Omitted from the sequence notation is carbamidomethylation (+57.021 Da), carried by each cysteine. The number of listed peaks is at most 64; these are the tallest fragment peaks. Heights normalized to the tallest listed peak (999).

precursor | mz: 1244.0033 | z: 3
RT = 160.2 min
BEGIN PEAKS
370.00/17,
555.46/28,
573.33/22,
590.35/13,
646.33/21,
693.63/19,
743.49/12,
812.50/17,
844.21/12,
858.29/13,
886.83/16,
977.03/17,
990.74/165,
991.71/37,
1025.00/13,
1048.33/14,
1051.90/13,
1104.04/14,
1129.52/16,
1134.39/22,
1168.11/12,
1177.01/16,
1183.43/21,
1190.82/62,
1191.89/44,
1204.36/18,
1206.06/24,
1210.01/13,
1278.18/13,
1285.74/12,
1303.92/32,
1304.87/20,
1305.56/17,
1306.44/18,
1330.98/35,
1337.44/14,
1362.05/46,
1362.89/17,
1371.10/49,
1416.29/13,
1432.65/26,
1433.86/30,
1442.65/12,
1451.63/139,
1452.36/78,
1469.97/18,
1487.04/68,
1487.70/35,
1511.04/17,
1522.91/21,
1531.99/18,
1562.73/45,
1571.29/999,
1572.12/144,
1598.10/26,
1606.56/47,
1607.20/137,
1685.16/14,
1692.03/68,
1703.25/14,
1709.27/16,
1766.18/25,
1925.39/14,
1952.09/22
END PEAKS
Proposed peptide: NSFGLAPAAPLQVHAPLSPTQTVEISLPLSTAGSVMK
Conf.: 90%
PTMs: none; Elemental formula: C167H273N43O51S; Error: +1.9 ppm; Backbone bonds with an ion: 7 of 36; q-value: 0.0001; Taxon: Bos taurus; Measured neutral mass: 3728.988 Da
Explained peaks:
990.74 → y10
1190.82 → y12
1303.92 → y13
1451.63 → y28²⁺
1487.04 → y29²⁺
1571.29 → y31²⁺
1606.56 → y32²⁺
1371.10 → b27²⁺
573.33 → b6-NH3
1362.05 → b27-H2O²⁺
991.71 → y10 iso1
1191.89 → y12 iso1
1304.87 → y13 iso1

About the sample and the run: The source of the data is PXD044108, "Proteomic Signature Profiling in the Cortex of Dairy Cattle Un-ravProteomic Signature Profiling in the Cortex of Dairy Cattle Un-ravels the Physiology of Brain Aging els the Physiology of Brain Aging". Species sampled: Bos taurus. Sample details: material: brain cortex; health: healthy; treatment: adult (7-12 years). The protease used was trypsin. Fragmentation: CID; instrument: LTQ Orbitrap. MS2 resolution: low (0.5 m/z tolerance).